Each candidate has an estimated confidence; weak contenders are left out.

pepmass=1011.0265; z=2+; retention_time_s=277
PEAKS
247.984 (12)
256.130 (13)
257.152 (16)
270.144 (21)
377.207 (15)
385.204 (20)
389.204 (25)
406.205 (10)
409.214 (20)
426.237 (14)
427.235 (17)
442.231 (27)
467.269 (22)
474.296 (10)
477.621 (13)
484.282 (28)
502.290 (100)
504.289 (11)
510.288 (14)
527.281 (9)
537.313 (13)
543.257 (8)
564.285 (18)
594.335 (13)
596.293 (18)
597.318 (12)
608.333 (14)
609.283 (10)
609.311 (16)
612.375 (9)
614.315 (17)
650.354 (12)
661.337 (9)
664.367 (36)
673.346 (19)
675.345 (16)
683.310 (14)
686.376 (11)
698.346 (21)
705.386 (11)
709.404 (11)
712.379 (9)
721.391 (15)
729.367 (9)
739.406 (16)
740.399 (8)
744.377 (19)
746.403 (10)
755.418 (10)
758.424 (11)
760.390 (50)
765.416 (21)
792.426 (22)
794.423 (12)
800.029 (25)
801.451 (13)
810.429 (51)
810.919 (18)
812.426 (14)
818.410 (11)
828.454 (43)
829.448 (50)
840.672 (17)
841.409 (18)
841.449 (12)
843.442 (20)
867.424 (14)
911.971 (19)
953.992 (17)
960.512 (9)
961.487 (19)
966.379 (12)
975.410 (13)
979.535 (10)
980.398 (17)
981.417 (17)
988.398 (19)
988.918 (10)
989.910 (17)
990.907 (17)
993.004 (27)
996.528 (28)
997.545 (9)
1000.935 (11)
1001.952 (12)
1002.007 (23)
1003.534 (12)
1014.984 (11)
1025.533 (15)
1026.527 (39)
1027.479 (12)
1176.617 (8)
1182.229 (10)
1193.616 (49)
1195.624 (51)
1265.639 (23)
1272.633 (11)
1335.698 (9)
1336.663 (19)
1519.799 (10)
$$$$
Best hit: VTLSTPSAAPAPSPAPAQETK
Estimated confidence: 0.98
Modifications: none
Chemical formula: C88H145N23O31
Theoretical neutral mass: 2020.0477 Da
Precursor error: -4.6 ppm
Backbone bonds with an ion: 10 of 20
Protein match: Biotin/lipoyl attachment domain-containing protein (Cthe_0700, A3DDA6)
Location: 29-49
Protein's organism: Acetivibrio thermocellus
Neutral mass: 2020.038 Da
Fragment assignments:
256.130: internal PSA
377.207: y(3)
474.296: a(5)
484.282: b(5)-18
502.290: b(5)
597.318: y(12)^2
673.346: y(6)
686.376: b(7)
739.406: b(8)-18
744.377: y(7)
760.390: y(16)^2
810.429: b(9)-18
810.919: y(17)^2
828.454: b(9)
841.449: y(8)
961.487: y(20)^2
996.528: b(11)
1002.007: precursor-18^2
1025.533: y(10)
1176.617: y(12)-17
1193.616: y(12)
1335.698: y(14)
1519.799: y(16)

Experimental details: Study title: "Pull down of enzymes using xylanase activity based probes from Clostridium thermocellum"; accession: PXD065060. The sample was prepared from Acetivibrio thermocellus DSM 2360. Sample conditions: strain: DSM 2360; material: secretome; medium: MTC medium with cellobiose; treatment: vehicle (DMSO). Digestion was done with trypsin. Tandem mass spectra were obtained on timsTOF HT.